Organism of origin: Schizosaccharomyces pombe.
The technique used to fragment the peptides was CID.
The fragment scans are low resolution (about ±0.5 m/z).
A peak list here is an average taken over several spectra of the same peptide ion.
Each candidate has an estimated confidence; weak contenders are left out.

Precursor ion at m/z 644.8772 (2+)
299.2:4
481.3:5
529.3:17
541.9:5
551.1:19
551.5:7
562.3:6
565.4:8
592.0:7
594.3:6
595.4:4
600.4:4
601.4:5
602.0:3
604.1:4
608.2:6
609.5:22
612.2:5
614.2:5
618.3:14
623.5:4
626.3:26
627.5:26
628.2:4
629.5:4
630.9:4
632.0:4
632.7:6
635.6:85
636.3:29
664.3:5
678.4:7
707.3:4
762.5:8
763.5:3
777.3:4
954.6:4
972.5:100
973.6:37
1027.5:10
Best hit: STKPISISLGGTK (secure)
Molecular formula: C56H101N15O19
Calculated mass: 1287.7398 Da
Bond coverage: 6 of 12
Source protein: Eukaryotic peptide chain release factor GTP-binding subunit (sup35, O74718)
Protein positions: 130-142
Organism: Schizosaccharomyces pombe
Marked peaks:
y6 562.3
y8 762.5
y10 972.5
y11 2+ 551.1
y12 2+ 601.4
b6 614.2
y10-H2O 954.6
b3-H2O 299.2
prec-H2O 2+ 635.6
y8 13C 763.5
y10 13C 973.6